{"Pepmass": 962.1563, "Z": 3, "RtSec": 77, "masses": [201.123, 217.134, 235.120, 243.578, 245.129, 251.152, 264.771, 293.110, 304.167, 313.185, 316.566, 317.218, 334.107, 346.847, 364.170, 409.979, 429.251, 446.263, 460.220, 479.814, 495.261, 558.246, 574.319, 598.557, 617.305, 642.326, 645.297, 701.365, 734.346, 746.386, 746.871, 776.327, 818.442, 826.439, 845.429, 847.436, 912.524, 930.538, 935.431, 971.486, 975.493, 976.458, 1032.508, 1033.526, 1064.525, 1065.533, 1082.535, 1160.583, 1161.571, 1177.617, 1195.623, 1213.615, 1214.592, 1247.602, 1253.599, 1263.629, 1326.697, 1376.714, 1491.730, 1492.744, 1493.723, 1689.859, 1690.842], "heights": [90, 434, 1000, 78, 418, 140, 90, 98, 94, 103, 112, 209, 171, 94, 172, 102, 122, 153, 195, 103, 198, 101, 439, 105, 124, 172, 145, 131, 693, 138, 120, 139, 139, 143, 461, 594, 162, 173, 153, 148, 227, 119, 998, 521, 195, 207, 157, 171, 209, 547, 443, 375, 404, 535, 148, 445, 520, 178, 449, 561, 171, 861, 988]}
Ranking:
1) HPFIAINMSAIPEHLLESELFGYQK (90%)
2) LPSVSFSVISM(ox)DLPFSQGQIC(cam)GAEGIK via the M+1 peak (5%)
More than one sequence is compatible with the scan.
Formula: C134H202N32O37S; Error: -5.5 ppm; Bond coverage: 8 of 24; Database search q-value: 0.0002; Source protein: Transcriptional regulatory protein FlgR (flgR, O25408); Protein's organism: Helicobacter pylori; Neutral mass: 2883.447 Da; Residues whose order the peaks leave open: H1-P2, F3-I11, P12-H14, L16-E17, S18-E19, G22-K25
Explained peaks for the first candidate:
b2: 235.120
PFIA internal: 429.251
y4: 495.261
y5: 642.326
y14²⁺: 845.429
y8: 971.486
b19²⁺: 1065.533
b11-H2O: 1177.617
b11: 1195.623
y10: 1213.615
y11: 1326.697
y14: 1689.859

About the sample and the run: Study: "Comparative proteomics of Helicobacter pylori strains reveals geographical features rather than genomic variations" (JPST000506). The sample: organism: Helicobacter pylori. Digestion was done with trypsin.